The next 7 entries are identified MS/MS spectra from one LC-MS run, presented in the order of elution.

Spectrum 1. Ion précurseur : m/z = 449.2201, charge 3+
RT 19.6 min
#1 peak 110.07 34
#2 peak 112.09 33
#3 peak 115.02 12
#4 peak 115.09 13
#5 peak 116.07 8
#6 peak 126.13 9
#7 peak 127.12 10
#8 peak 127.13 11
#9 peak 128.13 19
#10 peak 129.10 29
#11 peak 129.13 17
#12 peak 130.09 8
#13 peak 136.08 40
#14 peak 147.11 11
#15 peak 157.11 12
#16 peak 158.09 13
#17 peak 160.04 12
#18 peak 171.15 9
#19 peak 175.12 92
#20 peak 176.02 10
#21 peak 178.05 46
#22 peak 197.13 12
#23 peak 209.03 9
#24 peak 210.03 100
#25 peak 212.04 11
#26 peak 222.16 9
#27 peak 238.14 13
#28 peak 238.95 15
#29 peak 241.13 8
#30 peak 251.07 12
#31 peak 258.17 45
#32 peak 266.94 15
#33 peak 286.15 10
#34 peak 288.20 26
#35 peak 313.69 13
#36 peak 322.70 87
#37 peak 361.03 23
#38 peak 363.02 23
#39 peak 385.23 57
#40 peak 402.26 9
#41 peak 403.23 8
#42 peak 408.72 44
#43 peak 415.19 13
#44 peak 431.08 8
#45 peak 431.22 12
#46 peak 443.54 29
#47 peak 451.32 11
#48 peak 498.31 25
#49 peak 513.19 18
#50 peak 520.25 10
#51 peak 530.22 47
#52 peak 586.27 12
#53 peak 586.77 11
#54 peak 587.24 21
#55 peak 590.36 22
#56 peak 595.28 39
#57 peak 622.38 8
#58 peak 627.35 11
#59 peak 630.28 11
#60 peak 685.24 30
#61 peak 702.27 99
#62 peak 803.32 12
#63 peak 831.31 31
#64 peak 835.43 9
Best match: REEDGDELARR (confidence 99%)
Chemical formula: C52H88N20O22
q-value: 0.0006
Residues whose order the peaks leave open: A9-R10
Peaks accounted for:
m/z 112.09: imm(R-NH3)
m/z 157.11: y1-H2O
m/z 158.09: y1-NH3
m/z 175.12: y1
m/z 258.17: y4 2+
m/z 286.15: b2
m/z 313.69: y5-H2O 2+
m/z 322.70: y5 2+
m/z 385.23: y3-NH3
m/z 402.26: y3
m/z 408.72: y7 2+
m/z 415.19: b3
m/z 443.54: parent-NH3 3+
m/z 498.31: y4-NH3
m/z 513.19: b4-NH3
m/z 530.22: b4
m/z 586.27: b10 2+
m/z 586.77: y10-NH3 2+
m/z 587.24: b5
m/z 595.28: y10 2+
m/z 627.35: y5-NH3
m/z 685.24: b6-NH3
m/z 702.27: b6
m/z 803.32: a7
m/z 831.31: b7

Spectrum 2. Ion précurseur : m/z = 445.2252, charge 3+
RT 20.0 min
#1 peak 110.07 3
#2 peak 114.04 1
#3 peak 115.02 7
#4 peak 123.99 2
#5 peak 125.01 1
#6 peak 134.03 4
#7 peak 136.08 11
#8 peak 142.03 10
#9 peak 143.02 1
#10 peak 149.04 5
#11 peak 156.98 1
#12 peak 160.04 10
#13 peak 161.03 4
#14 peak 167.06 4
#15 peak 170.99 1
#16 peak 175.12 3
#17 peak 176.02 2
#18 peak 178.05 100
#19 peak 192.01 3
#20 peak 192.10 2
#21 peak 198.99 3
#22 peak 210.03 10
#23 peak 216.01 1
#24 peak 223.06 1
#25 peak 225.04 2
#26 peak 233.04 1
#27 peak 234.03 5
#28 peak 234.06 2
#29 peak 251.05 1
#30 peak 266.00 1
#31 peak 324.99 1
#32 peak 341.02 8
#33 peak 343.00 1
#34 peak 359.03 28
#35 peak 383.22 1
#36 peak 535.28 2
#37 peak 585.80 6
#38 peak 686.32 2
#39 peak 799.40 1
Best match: YTNRISSEAHR (confidence 90%)
Chemical formula: C55H88N20O19
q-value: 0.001
Residues whose order the peaks leave open: N3-R4, S6-E8, A9-H10
Peaks accounted for:
m/z 110.07: imm(H)
m/z 136.08: imm(Y)
m/z 175.12: y1
m/z 383.22: y3
m/z 535.28: y9 2+
m/z 585.80: y10 2+
m/z 686.32: y6
m/z 799.40: y7

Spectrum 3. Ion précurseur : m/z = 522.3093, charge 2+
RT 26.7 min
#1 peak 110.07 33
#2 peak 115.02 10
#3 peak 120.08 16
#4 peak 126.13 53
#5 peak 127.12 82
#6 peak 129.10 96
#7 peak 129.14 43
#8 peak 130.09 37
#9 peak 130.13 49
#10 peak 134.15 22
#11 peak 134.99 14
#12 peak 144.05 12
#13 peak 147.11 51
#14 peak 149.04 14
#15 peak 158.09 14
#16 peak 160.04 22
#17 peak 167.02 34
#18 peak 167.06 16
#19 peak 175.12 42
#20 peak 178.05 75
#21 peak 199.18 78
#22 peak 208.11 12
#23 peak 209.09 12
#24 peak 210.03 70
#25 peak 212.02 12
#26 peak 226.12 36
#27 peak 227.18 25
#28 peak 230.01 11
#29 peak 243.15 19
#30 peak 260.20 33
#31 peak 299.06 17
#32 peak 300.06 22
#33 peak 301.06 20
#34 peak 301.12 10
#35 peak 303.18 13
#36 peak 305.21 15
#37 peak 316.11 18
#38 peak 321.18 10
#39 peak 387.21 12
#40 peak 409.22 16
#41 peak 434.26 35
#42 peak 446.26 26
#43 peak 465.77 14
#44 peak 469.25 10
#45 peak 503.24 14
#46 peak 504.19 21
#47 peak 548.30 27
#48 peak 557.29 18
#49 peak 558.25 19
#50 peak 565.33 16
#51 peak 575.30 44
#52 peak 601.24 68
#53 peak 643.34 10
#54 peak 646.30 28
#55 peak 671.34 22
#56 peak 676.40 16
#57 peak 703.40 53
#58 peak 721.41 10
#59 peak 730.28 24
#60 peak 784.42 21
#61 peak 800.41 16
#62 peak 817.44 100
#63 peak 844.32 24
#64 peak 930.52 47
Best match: ILNKEGEIK (confidence 99%)
Chemical formula: C46H82N12O15
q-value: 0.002
Residues whose order the peaks leave open: G6-E7
Peaks accounted for:
m/z 129.10: y1-H2O
m/z 130.09: y1-NH3
m/z 147.11: y1
m/z 199.18: a2
m/z 227.18: b2
m/z 260.20: y2
m/z 316.11: internal-EGE
m/z 409.22: y7 2+
m/z 446.26: y4
m/z 465.77: y8 2+
m/z 557.29: y5-H2O
m/z 575.30: y5
m/z 703.40: y6
m/z 784.42: b7
m/z 800.41: y7-NH3
m/z 817.44: y7
m/z 930.52: y8

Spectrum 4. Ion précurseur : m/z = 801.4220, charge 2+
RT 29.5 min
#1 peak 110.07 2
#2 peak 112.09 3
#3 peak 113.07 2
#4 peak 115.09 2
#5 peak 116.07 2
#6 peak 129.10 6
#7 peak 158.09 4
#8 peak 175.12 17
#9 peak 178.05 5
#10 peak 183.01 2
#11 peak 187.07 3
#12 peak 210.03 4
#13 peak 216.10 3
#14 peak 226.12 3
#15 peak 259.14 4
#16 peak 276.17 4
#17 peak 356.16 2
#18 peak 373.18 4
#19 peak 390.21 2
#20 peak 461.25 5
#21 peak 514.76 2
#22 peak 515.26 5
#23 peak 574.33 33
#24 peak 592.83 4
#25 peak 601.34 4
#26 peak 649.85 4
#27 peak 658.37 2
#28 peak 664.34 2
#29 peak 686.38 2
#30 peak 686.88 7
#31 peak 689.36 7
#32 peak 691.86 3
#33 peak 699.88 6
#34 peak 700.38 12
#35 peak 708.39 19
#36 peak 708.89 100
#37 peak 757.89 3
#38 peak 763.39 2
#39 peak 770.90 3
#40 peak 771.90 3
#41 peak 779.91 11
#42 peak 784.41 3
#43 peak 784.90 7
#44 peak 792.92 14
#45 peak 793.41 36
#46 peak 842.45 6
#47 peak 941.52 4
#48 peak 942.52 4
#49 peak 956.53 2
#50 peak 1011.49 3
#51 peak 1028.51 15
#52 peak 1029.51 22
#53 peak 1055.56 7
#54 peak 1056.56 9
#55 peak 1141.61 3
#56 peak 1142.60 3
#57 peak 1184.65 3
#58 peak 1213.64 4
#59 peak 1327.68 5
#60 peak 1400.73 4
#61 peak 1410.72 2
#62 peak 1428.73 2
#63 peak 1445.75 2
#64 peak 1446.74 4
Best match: ADTNKNRIDIANTR (confidence 99%)
Chemical formula: C64H112N24O24
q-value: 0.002
Residues whose order the peaks leave open: A1-D2, T3-I8
Peaks accounted for:
m/z 112.09: imm(R-NH3)
m/z 158.09: y1-NH3
m/z 175.12: y1
m/z 187.07: b2
m/z 259.14: y2-NH3
m/z 276.17: y2
m/z 373.18: y3-NH3
m/z 390.21: y3
m/z 461.25: y4
m/z 514.76: b9 2+
m/z 574.33: y5
m/z 689.36: y6
m/z 699.88: y12-NH3 2+
m/z 708.39: y12 2+
m/z 941.52: y8-NH3
m/z 942.52: y8-NH3 13C
m/z 1011.49: b9-NH3
m/z 1028.51: b9
m/z 1055.56: y9-NH3

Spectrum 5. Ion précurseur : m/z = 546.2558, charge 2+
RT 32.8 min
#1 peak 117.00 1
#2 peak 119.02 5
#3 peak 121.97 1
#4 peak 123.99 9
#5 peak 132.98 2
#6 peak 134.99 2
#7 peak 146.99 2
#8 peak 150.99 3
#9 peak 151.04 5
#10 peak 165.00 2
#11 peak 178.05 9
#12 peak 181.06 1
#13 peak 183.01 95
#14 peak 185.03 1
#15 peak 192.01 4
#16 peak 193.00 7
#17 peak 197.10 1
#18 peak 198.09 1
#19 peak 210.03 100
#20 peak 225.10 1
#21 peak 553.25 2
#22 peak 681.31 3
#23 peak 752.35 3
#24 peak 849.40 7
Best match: QNPAQFC(+57.02)AR (confidence 90%)
Chemical formula: C45H70N16O14S
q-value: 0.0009
Residues whose order the peaks leave open: Q1-N2, F6-R9
Peaks accounted for:
m/z 225.10: b2-H2O
m/z 553.25: y4
m/z 681.31: y5
m/z 752.35: y6
m/z 849.40: y7

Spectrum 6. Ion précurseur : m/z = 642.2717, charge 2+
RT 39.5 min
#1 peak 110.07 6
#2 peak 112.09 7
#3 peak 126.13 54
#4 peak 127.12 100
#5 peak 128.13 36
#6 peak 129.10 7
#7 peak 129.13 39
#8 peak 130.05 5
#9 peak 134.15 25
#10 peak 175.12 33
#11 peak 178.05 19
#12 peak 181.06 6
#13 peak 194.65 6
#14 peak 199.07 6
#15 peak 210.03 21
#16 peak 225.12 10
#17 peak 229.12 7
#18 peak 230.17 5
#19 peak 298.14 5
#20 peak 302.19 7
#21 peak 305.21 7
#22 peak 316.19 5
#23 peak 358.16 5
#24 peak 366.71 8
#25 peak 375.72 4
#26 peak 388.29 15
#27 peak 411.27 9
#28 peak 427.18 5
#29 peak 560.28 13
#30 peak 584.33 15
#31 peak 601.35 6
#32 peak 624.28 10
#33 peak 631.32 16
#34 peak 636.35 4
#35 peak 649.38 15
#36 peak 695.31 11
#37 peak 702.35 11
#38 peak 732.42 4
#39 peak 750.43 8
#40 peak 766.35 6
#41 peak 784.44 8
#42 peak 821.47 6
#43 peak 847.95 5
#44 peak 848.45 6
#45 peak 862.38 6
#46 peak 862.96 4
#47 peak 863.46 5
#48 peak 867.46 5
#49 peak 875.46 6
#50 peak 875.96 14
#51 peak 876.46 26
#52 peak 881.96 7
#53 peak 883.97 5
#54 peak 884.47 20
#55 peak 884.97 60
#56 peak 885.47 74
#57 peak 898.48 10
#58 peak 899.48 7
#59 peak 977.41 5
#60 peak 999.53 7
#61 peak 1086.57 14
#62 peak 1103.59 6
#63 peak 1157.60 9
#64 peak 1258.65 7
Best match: (+42.01)-SLDC(+57.02)AAGSTM(+15.99)GR (confidence 90%)
Chemical formula: C48H82N16O21S2
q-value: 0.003
Residues whose order the peaks leave open: L2-D3, G7-G11
Peaks accounted for:
m/z 112.09: imm(R-NH3)
m/z 130.05: b1
m/z 175.12: y1
m/z 225.12: b2-H2O
m/z 358.16: b3
m/z 560.28: y6-CH4SO
m/z 624.28: y6
m/z 631.32: y7-CH4SO
m/z 695.31: y7
m/z 702.35: y8-CH4SO
m/z 766.35: y8
m/z 862.38: y9-CH4SO
m/z 977.41: y10-CH4SO

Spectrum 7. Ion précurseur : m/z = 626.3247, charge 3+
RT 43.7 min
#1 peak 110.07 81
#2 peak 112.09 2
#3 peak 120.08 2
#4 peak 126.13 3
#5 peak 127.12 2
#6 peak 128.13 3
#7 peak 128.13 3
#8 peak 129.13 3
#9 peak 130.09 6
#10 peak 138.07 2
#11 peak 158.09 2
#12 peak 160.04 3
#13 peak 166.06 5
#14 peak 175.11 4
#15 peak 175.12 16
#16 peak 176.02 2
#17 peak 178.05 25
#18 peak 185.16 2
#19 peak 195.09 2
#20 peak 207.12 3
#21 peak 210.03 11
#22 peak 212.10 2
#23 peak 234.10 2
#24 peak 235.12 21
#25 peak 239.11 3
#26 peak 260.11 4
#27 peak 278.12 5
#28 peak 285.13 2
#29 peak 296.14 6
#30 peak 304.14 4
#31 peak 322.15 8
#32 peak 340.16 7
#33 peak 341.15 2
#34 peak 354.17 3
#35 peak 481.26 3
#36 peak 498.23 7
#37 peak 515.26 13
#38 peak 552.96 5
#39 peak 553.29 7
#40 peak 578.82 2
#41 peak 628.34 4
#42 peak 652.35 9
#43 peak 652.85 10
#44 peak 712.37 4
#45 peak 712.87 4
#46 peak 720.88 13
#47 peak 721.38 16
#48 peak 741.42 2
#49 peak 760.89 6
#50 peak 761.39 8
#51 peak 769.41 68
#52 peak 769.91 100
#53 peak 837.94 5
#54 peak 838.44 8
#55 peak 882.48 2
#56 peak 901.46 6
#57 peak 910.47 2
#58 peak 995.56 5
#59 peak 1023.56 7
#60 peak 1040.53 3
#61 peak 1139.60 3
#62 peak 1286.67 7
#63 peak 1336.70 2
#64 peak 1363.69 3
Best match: TTHPHFVRC(+57.02)IIPNER (confidence 99%)
Chemical formula: C82H129N27O22S
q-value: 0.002
Residues whose order the peaks leave open: V7-R8, P12-E14
Peaks accounted for:
m/z 110.07: imm(H)
m/z 112.09: imm(R-NH3)
m/z 120.08: imm(F)
m/z 158.09: y1-NH3
m/z 175.11: a2
m/z 175.12: y1
m/z 207.12: internal-HP-CO
m/z 212.10: internal-PN
m/z 235.12: internal-HP
m/z 239.11: internal-TH
m/z 285.13: internal-HF
m/z 322.15: b3-H2O
m/z 340.16: b3
m/z 341.15: internal-PNE
m/z 481.26: internal-PHFV
m/z 498.23: y4-NH3
m/z 515.26: y4
m/z 578.82: y9 2+
m/z 628.34: y5
m/z 652.35: y10 2+
m/z 652.85: y10 2+ 13C
m/z 712.37: y11-NH3 2+
m/z 712.87: y11-NH3 2+ 13C
m/z 720.88: y11 2+
m/z 721.38: b12-H2O 2+
m/z 741.42: y6
m/z 760.89: y12-NH3 2+
m/z 761.39: y12-NH3 2+ 13C
m/z 769.41: y12 2+
m/z 769.91: y12 2+ 13C
m/z 837.94: y13 2+
m/z 838.44: y13 2+ 13C
m/z 901.46: y7
m/z 1040.53: y8-NH3
m/z 1139.60: y9-NH3
m/z 1286.67: y10-NH3

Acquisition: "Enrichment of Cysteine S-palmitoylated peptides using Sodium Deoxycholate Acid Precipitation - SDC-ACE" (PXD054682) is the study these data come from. Species in the dataset: Acyrthosiphon pisum and Mus musculus. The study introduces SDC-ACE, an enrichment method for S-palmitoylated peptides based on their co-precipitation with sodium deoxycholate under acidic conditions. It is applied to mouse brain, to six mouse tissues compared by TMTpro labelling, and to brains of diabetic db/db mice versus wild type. The sample: material: tissue membrane protein fraction (pooled TMT mix of six tissues); tmt channels: kidney, heart, brain, liver, brown adipose tissue, white adipose tissue (2 replicates each), tissue mixture; extract: SDC-ACE enriched de-palmitoylated peptides; method: TMTpro labelling, high pH RP fractionation, Orbitrap Exploris 480, HCD; fraction: high pH fraction 01. The protease used was trypsin. Precursor fragmentation: HCD.